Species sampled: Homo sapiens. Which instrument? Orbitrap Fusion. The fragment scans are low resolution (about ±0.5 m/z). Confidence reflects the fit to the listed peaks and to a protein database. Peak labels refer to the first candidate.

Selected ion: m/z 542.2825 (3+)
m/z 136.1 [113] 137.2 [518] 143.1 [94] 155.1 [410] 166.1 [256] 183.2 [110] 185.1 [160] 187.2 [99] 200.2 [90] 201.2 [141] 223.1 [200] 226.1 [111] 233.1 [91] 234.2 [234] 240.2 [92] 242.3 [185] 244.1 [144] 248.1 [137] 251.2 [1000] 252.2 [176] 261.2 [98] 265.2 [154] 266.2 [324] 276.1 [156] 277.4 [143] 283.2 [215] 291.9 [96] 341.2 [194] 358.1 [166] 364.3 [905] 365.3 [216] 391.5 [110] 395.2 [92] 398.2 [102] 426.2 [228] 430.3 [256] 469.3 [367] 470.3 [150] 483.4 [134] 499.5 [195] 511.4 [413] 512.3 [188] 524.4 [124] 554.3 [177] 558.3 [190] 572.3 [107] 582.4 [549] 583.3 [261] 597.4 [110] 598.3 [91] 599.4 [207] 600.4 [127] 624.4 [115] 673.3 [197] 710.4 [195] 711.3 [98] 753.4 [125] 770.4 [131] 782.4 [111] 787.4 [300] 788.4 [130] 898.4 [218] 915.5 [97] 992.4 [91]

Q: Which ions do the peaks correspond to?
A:
  155.1 y1 +K(+8.01)
  283.2 y2 +Q
  430.3 y3 +F
  558.3 y4 +Q
  673.3 y5 +D
  787.4 y6 +N
  915.5 y7 +Q
  251.2 b2 +IH
  364.3 b3 +I
  511.4 b4 +F
  582.4 b5 +A
  291.9 b5 2+
  710.4 b6 +Q
  137.2 y1-H2O
  265.2 y2-H2O
  266.2 y2-NH3
  898.4 y7-NH3
  233.1 b2-H2O
  223.1 a2
  554.3 a5
  365.3 b3 iso1
  512.3 b4 iso1
  583.3 b5 iso1
  711.3 b6 iso1
  788.4 y6 iso1

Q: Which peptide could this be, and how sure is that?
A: IHIFAQQNDQFQK(+8.01)
Estimated probability: 0.99

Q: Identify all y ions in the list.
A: y1, y2, y3, y4, y5, y6 and y7.

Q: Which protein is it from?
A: Elongator complex protein 2 (ELP2, Q6IA86), residues 187 to 199.

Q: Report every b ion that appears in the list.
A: b2, b3, b4, b5 and b6.